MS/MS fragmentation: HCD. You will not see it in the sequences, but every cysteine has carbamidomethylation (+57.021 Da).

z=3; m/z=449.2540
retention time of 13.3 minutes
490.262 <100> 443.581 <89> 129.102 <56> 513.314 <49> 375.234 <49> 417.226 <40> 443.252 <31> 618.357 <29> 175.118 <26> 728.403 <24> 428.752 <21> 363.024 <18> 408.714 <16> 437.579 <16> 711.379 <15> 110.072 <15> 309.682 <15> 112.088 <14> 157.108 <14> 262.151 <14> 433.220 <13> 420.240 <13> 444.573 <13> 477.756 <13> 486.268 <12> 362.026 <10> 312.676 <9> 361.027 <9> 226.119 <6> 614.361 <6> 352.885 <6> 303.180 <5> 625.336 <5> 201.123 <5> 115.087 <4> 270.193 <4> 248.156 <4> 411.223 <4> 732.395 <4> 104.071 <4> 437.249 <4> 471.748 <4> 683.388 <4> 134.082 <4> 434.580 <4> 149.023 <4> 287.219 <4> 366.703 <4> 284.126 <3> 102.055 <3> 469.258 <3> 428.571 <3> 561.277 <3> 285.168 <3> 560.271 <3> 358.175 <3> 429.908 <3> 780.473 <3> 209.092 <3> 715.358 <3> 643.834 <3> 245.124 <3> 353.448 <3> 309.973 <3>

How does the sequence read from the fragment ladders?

The neutral mass calculated from the precursor m/z 449.2540 and charge 3+ is 1344.740 Da.

y ions read from the C-terminal end; the starting point is water plus a proton (19.018):
y1 175.118: +156.100 = R
y2 262.151: +87.033 = S
y3 375.234: +113.083 = L/I
y4 490.262: +115.028 = D
y5 618.357: +128.095 = K
y6 732.395: +114.038 = N
Intact peptide (MH+) less the final y ion: 613.35 = unidentified residues

b series, read from the N-terminus, beginning at a proton (1.007):
b2 270.193: +269.186 = a gap (could be L/I + R, in either order)
b4 513.314: +243.121 = a gap (could be D + K, or R + S, in either order)
b5 614.361: +101.047 = T
b6 728.403: +114.042 = N

These singly charged ions give only part of the sequence: <269.186><243.121>TNKDLSR. I and L are not distinguished.

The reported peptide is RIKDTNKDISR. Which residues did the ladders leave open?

269.186 Da is RI, whose residues add up to 269.185.
243.121 Da is KD, whose residues add up to 243.122.
The whole peptide comes to 1344.747 Da, against 1344.740 measured.

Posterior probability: 99%
Identified fragments: 175.12: y1, 262.15: y2, 375.23: y3, 490.26: y4, 618.36: y5, 309.68: y5(2+), 732.40: y6, 366.70: y6(2+), 417.23: y7(2+), 270.19: b2, 513.31: b4, 614.36: b5, 728.40: b6, 428.75: b7(2+), 486.27: b8(2+), 157.11: y1-H2O, 245.12: y2-NH3, 408.71: y7-NH3(2+), 248.16: b4-H2O(2+), 711.38: b6-NH3, 420.24: b7-NH3(2+), 477.76: b8-NH3(2+), 443.25: p-H2O(3+), 443.58: p-NH3(3+), 201.12: IS internal, 112.09: Imm-R-NH3